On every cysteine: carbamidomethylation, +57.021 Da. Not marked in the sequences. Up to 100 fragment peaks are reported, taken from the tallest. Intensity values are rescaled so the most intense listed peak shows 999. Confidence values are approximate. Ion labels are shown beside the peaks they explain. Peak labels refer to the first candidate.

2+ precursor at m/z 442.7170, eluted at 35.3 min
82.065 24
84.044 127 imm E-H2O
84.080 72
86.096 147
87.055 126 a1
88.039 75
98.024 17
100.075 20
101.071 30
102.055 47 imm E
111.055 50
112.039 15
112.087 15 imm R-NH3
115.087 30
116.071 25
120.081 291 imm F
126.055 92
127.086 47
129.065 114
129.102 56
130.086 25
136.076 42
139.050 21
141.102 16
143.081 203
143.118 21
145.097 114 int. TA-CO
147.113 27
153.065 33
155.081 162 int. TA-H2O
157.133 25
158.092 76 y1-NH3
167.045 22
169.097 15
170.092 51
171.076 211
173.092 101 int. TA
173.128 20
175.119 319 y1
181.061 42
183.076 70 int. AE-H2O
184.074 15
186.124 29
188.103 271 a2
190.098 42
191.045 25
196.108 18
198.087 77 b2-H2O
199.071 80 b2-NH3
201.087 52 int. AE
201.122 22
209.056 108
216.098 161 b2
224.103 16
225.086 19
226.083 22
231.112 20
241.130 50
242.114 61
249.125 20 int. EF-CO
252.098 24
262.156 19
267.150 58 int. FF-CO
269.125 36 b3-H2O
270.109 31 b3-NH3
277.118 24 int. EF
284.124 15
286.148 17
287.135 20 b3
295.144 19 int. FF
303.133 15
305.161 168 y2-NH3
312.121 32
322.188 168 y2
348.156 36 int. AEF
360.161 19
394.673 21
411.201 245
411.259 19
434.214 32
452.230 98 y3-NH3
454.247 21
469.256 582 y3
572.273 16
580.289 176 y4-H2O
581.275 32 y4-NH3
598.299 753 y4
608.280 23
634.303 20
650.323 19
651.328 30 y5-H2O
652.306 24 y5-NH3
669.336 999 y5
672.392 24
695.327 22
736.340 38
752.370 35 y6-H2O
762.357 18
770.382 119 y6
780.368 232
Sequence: NTAEFFR - 99%
Modifications: none
Precursor error: +0.7 ppm
Explained intensity: 65%
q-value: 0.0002
Protein: NADH dehydrogenase [ubiquinone] 1 beta subcomplex subunit 3-B (KIW84_040029, A0A9D5AP60)

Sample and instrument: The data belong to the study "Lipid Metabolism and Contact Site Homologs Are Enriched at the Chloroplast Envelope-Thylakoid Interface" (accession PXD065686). Sampled organism(s): Lathyrus oleraceus. Experimental condition: material: chloroplast membrane fraction; extract: sucrose gradient membrane fraction, in-gel tryptic digest. Peptides were produced with trypsin as the protease. What were the spectra measured on? Orbitrap Eclipse.